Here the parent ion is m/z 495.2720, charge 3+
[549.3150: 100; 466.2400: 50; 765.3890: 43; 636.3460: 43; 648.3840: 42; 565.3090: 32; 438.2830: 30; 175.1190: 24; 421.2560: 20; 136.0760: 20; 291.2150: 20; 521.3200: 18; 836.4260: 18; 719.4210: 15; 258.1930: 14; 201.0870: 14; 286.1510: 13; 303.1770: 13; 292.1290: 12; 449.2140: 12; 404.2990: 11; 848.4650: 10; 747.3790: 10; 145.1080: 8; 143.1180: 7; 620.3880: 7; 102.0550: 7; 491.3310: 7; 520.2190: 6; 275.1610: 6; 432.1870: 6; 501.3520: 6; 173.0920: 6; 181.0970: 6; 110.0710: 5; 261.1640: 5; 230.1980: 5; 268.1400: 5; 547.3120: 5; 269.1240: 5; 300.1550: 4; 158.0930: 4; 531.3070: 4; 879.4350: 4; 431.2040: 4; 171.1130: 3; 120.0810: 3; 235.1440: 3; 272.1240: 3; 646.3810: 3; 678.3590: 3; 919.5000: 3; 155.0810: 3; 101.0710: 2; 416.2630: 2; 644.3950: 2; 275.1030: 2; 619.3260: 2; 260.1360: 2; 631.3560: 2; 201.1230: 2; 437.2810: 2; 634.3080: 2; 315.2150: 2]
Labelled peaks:
- 175.1190: y1 +R
- 303.1770: y2 +Q
- 466.2400: y3 +Y
- 565.3090: y4 +V
- 636.3460: y5 +A
- 765.3890: y6 +E
- 836.4260: y7 +A
- 258.1930: b1 +[iTRAQ4plex]-L
- 421.2560: b2 +Y
- 549.3150: b3 +Q
- 648.3840: b4 +V
- 719.4210: b5 +A
- 848.4650: b6 +E
- 919.5000: b7 +A
- 158.0930: y1-NH3
- 286.1510: y2-NH3
- 449.2140: y3-NH3
- 747.3790: y6-H2O
- 531.3070: b3-H2O
- 631.3560: b4-NH3
- 230.1980: a1
- 521.3200: a3
- 620.3880: a4
- 143.1180: VA-CO internal
- 171.1130: VA internal
- 173.0920: AE-CO internal
- 201.0870: AE internal
- 272.1240: AEA internal
- 292.1290: YQ internal
- 300.1550: VAE internal
- 101.0710: imm Q
- 102.0550: imm E
- 136.0760: imm Y
- 145.1080: intact tag
Ranking:
* [iTRAQ4plex]-LYQVAEAVYQR - 0.99
Mods: an iTRAQ 4-plex tag on the N-terminus
Formula: C65[13C]3H106N17[15N]O19
Theoretical neutral mass: 1482.7953 Da
Precursor mass error: -0.7 ppm
Bond coverage: 10 of 10
Protein match: Izumo sperm-egg fusion protein 4 (Izumo4, D3Z690)
Position in protein: 86-96
Taxon: Mus musculus
Stretches of unproven order: none

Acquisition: Organism: Mus musculus. Conditions of this sample: material: sperm; itraq mix: Cmtm4 knockout and wild type. Enzyme: trypsin. Instrument of acquisition: Q Exactive.